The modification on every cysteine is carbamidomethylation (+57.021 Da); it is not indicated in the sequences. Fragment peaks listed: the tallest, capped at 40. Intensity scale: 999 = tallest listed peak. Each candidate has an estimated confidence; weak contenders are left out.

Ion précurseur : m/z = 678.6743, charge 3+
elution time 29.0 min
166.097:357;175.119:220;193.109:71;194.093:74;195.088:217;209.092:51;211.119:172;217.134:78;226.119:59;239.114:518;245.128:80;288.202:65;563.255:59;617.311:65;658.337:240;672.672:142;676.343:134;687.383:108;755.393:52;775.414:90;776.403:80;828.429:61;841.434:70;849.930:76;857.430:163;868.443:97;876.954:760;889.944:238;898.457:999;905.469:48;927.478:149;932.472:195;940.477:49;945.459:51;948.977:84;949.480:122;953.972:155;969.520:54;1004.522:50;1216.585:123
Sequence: HTPFFK[Carbamyl]GYRPQFYFR
Probability: 90%
Mods: carbamylation on K6
Molecular formula: C100H132N26O21
Monoisotopic mass: 2033.0060 Da
Bond coverage: 7 of 14
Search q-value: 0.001
Order not shown by the fragments: F5-K6, G7-R9, P10-F14
Peak assignments: y1 (175.119), a2 (211.119), PF-CO internal (217.134), PQ internal (226.119), b2 (239.114), PF internal (245.128), y9++ (617.311), precursor-H2O+++ (672.672), y11++ (776.403), y12++ (849.930), y6 (857.430), y13-NH3++ (889.944), y13++ (898.457), y14++ (948.977), y14++ 13C (949.480), y9-NH3 (1216.585)

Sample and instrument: Enzymatic digestion was performed using trypsin. Run on Q Exactive, fragmented with HCD.